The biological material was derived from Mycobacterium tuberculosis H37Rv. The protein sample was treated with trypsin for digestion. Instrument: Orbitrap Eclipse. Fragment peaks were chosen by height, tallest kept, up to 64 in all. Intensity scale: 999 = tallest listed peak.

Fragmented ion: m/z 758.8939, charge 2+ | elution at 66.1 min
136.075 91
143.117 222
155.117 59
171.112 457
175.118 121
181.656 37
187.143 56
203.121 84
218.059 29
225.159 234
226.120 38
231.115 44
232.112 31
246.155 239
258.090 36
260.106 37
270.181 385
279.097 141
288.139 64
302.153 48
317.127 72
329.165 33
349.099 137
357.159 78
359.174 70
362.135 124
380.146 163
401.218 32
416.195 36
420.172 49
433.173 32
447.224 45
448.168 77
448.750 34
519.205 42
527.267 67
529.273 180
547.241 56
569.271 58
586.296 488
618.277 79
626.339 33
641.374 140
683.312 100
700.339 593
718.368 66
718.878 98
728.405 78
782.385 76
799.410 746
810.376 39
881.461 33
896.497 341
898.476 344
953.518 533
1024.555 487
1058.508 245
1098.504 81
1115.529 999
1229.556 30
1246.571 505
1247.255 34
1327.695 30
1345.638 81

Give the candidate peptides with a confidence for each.
1. YDTIAGPASPAANLR | 0.99

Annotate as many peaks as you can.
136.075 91 imm. Y
143.117 222 n/a
155.117 59 n/a
171.112 457 n/a
175.118 121 y1
181.656 37 n/a
187.143 56 n/a
203.121 84 n/a
218.059 29 n/a
225.159 234 n/a
226.120 38 int. AGP
231.115 44 n/a
232.112 31 n/a
246.155 239 n/a
258.090 36 n/a
260.106 37 n/a
270.181 385 n/a
279.097 141 b2
288.139 64 n/a
302.153 48 n/a
317.127 72 n/a
329.165 33 n/a
349.099 137 n/a
357.159 78 n/a
359.174 70 n/a
362.135 124 b3-18
380.146 163 b3
401.218 32 n/a
416.195 36 n/a
420.172 49 n/a
433.173 32 n/a
447.224 45 n/a
448.168 77 n/a
448.750 34 y9^2
519.205 42 n/a
527.267 67 n/a
529.273 180 n/a
547.241 56 n/a
569.271 58 n/a
586.296 488 n/a
618.277 79 n/a
626.339 33 n/a
641.374 140 y6
683.312 100 n/a
700.339 593 b7-18
718.368 66 n/a
718.878 98 n/a
728.405 78 y7
782.385 76 n/a
799.410 746 n/a
810.376 39 n/a
881.461 33 n/a
896.497 341 y9
898.476 344 n/a
953.518 533 y10
1024.555 487 y11
1058.508 245 n/a
1098.504 81 n/a
1115.529 999 b12
1229.556 30 n/a
1246.571 505 n/a
1247.255 34 n/a
1327.695 30 n/a
1345.638 81 n/a
Likely co-fragmented peptide: VAVMGC[+57.0215]VVNGPGEAR (2+, m/z 758.37): b2 = 171.112, y2 = 246.155, b3 = 270.181, y5 = 529.273, y6 = 586.296, b6 = 618.277, y8 = 799.410, y9 = 898.476, y10 = 1058.508, y12 = 1246.571, y13 = 1345.638